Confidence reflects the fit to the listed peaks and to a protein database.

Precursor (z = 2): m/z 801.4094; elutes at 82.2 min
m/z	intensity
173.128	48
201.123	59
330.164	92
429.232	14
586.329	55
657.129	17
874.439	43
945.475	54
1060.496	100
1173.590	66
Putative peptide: SLEVLDASSNPGLSGR
Est. probability: 0.90
Modified residues: none
Precursor error: -0.9 ppm
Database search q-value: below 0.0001
Protein match: Leucine-rich repeat-containing N-terminal plant-type domain-containing protein (CHLRE_04g216050v5, A0A2K3DTP7)
Protein positions: 2729-2744
Protein's organism: Chlamydomonas reinhardtii
Observed mass: 1600.804 Da
Stretches of unproven order: S1-L2, S8-N10, P11-R16
Labelled peaks: a2 173.13, b2 201.12, b3 330.16, b4 429.23, y6 586.33, y9 874.44, y10 945.48, y11 1060.50, y12 1173.59

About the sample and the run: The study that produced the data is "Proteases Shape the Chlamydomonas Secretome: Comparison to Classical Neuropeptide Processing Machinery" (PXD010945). Organism: Chlamydomonas reinhardtii. The sample: material: soluble secretome of mating gametes; extract: SDS-PAGE gel slice, tryptic digest. Proteolytic enzyme: trypsin. The instrument was Orbitrap Fusion.